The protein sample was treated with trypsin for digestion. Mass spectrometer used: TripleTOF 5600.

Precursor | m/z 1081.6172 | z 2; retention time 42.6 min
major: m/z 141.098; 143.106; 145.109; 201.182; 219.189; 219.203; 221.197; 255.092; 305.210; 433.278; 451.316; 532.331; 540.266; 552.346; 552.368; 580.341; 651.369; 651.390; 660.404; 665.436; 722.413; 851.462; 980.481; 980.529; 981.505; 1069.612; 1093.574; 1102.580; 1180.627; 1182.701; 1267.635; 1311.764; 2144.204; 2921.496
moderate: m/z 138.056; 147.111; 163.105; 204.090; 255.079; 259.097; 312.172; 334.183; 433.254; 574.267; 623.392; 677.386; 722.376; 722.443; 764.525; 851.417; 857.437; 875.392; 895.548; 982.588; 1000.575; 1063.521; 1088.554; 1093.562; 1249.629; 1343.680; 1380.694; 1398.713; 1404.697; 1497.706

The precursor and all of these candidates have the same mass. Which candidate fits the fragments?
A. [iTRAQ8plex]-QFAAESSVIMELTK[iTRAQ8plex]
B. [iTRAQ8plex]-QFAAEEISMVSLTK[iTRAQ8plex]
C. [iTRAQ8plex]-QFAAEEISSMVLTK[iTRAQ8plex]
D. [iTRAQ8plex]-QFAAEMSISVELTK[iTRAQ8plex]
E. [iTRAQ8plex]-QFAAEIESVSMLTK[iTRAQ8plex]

[iTRAQ8plex]-QFAAEEISSMVLTK[iTRAQ8plex], labeled C.

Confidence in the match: 0.99
Peak assignments:
b7	1093.574
y1	451.316
b1	433.278
b2	580.341
b5	851.462
b8	1180.627
a2	552.346
y7	1069.612
b3	651.369
intact tag	305.210
y2	552.368
b4	722.413
b6	980.481
b9	1267.635
y8	1182.701
y9	1311.764
b10	1398.713
b10-H2O	1380.694
y5	895.548
b9-H2O	1249.629
y4	764.525
y6	982.588
a3	623.392